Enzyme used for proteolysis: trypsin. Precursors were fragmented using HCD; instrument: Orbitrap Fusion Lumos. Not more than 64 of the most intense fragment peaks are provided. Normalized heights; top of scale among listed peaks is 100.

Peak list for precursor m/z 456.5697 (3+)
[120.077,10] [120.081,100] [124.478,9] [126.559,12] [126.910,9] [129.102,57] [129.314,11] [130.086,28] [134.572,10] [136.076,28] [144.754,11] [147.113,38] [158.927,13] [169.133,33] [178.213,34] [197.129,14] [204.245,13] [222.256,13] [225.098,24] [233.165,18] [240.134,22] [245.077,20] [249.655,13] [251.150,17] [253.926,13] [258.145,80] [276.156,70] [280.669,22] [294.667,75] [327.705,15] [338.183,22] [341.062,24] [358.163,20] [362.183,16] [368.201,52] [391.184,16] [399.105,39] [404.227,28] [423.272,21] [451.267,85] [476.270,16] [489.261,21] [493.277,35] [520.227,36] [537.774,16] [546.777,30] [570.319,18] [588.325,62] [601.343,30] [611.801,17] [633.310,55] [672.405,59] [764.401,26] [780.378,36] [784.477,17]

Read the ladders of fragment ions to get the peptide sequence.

With a charge of 3+, the precursor at m/z 456.5697 amounts to 1366.687 Da as a neutral molecule.

y series read C-terminus first; origin at water plus a proton (19.018):
y1 147.113: +128.095 = K
y2 276.156: +129.043 = E
y3 391.184: +115.028 = D
y4 520.227: +129.043 = E
y5 633.310: +113.083 = L/I
y6 780.378: +147.068 = F
Gap from the last y ion to MH+: 587.32 = an unresolved gap

b series, reading in from the N-terminus, initial value a proton (1.007):
b2 225.098: +224.091 = a gap that may be H + S (this step gives no order)
b3 338.183: +113.085 = L/I
b4 451.267: +113.084 = L/I
b5 588.325: +137.058 = H

That gives (224.091 Da)LLHFLEDEK; these steps do not settle the rest. Any L could be I.

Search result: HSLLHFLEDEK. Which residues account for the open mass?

224.091 = HS (calculated 224.091)
Calculated mass 1366.688 Da; observed 1366.687 Da.

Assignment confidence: near certain
Peak identities:
- imm(F), 120.081
- y1-H2O, 129.102
- y1-NH3, 130.086
- y1, 147.113
- b2, 225.098
- internal ED, 245.077
- internal LH, 251.150
- y2-H2O, 258.145
- y2, 276.156
- b5 2+, 294.667
- b3, 338.183
- internal LED, 358.163
- b6 2+, 368.201
- y3, 391.184
- a4, 423.272
- b4, 451.267
- b8 2+, 489.261
- y4, 520.227
- b9-H2O 2+, 537.774
- b9 2+, 546.777
- b5-H2O, 570.319
- b5, 588.325
- y5, 633.310
- y6, 780.378